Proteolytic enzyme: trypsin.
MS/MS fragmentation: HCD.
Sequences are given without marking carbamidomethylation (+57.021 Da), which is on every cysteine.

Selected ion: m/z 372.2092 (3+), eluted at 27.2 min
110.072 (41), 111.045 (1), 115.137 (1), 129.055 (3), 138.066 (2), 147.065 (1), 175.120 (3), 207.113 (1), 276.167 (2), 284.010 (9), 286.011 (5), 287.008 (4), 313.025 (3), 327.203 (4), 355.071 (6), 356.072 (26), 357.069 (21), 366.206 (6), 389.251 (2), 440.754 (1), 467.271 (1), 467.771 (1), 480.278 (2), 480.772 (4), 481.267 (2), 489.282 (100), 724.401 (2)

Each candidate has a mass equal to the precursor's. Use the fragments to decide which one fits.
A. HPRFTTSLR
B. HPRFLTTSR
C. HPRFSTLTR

The answer is C, HPRFSTLTR. Matched b and y ions: 4 for A, 4 for B and 6 for C.

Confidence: confident, 99%
Peak assignments:
110.072,immonium H
175.120,y_1
276.167,y_2
366.206,parent-H2O+++
389.251,y_3
440.754,y_7++
480.278,y_8-H2O++
480.772,y_8-NH3++
489.282,y_8++
724.401,y_6